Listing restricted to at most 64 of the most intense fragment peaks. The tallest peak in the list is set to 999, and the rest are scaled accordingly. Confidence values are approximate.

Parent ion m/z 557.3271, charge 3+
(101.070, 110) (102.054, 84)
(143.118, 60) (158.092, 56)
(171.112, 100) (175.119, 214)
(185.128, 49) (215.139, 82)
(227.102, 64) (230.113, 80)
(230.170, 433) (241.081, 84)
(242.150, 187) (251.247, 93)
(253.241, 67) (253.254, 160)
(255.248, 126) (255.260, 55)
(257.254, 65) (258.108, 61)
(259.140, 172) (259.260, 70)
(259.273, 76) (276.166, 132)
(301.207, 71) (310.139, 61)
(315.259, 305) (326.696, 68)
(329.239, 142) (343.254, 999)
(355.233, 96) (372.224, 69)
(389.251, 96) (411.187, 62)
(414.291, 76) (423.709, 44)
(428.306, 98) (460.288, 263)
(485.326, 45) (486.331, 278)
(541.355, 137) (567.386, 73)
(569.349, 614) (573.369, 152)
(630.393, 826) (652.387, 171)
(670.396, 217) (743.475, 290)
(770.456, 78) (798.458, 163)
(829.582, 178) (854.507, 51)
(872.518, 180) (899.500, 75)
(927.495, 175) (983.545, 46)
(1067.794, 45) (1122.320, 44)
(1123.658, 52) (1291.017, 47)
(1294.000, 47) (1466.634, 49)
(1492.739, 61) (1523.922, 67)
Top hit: (tmt)-IPETQELGLAITR 99%
Mods: a TMT 6/10/11-plex tag on the N-terminus; Theoretical neutral mass: 1668.9613 Da; Precursor mass error: -1.1 ppm; Matched intensity: 74%; Bond coverage: 11 of 12; From protein: Protocadherin Fat 4 (MGAL_10B068602, A0A8B6FW24); Protein's organism: Mytilus galloprovincialis; Observed mass: 1668.959 Da; Order taken from the database: P2-E3
Interpreted peaks:
(101.070, 110)(imm(Q)) (102.054, 84)(imm(E))
(143.118, 60)(int. LG-CO) (158.092, 56)(y1-NH3)
(171.112, 100)(int. LG) (175.119, 214)(y1)
(185.128, 49)(int. LA) (215.139, 82)(int. IT)
(227.102, 64)(int. PE) (230.113, 80)(int. TQ)
(230.170, 433)(whole tag) (241.081, 84)(unassigned)
(242.150, 187)(int. GLA) (251.247, 93)(unassigned)
(253.241, 67)(unassigned) (253.254, 160)(unassigned)
(255.248, 126)(unassigned) (255.260, 55)(unassigned)
(257.254, 65)(unassigned) (258.108, 61)(int. QE)
(259.140, 172)(y2-NH3) (259.260, 70)(unassigned)
(259.273, 76)(unassigned) (276.166, 132)(y2)
(301.207, 71)(unassigned) (310.139, 61)(unassigned)
(315.259, 305)(a1) (326.696, 68)(unassigned)
(329.239, 142)(unassigned) (343.254, 999)(b1)
(355.233, 96)(int. LGLA) (372.224, 69)(y3-NH3)
(389.251, 96)(y3) (411.187, 62)(unassigned)
(414.291, 76)(unassigned) (423.709, 44)(unassigned)
(428.306, 98)(unassigned) (460.288, 263)(y4)
(485.326, 45)(unassigned) (486.331, 278)(unassigned)
(541.355, 137)(a3) (567.386, 73)(unassigned)
(569.349, 614)(b3) (573.369, 152)(y5)
(630.393, 826)(y6) (652.387, 171)(b4-H2O)
(670.396, 217)(b4) (743.475, 290)(y7)
(770.456, 78)(a5) (798.458, 163)(b5)
(829.582, 178)(unassigned) (854.507, 51)(y8-H2O)
(872.518, 180)(y8) (899.500, 75)(a6)
(927.495, 175)(b6) (983.545, 46)(y9-NH3)
(1067.794, 45)(unassigned) (1122.320, 44)(unassigned)
(1123.658, 52)(unassigned) (1291.017, 47)(unassigned)
(1294.000, 47)(unassigned) (1466.634, 49)(unassigned)
(1492.739, 61)(unassigned) (1523.922, 67)(unassigned)

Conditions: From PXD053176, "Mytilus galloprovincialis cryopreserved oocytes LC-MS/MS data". The biological source of the sample is Mytilus galloprovincialis. Conditions of this sample: material: oocytes; multiplexed conditions: seawater control, DMSO 1.5 M, ethylene glycol 1.5 M, each cryoprotectant with flash freezing or monitored slow freezing; fraction: 4. Enzyme: trypsin. Mass spectrometer: LTQ Orbitrap Elite.